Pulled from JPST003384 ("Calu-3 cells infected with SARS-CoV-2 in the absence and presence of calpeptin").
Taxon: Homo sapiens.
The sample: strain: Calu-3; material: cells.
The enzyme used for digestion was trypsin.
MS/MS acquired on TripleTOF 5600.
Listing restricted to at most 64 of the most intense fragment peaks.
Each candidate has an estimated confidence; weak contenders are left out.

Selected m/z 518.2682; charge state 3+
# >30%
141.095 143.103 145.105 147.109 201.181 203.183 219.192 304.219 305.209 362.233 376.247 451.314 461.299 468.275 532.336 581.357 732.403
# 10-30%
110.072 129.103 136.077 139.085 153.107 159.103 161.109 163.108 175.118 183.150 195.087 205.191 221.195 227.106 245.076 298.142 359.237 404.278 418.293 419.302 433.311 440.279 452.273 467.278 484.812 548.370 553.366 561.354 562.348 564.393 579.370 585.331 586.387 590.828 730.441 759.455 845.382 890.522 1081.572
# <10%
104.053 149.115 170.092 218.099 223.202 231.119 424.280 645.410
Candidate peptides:
1. [iTRAQ8plex]-YLC[Methylthio]DEQK[iTRAQ8plex] (98%)
Modified residues: an iTRAQ 8-plex tag on the N-terminus, methylthio (MMTS) blocking on C3 and an iTRAQ 8-plex tag on K7; Share of listed intensity explained: 26%; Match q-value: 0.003; Protein: Eukaryotic translation initiation factor 4 gamma 1 (EIF4G1, Q04637); Protein positions: 1514-1520; Species: Homo sapiens; Order taken from the database: C3-D4
Peak identities: [(136.077, "imm. Y"), (305.209, "whole tag"), (440.279, "a1"), (451.314, "y1"), (468.275, "b1"), (553.366, "a2"), (562.348, "y2-NH3"), (579.370, "y2"), (581.357, "b2"), (845.382, "b4")]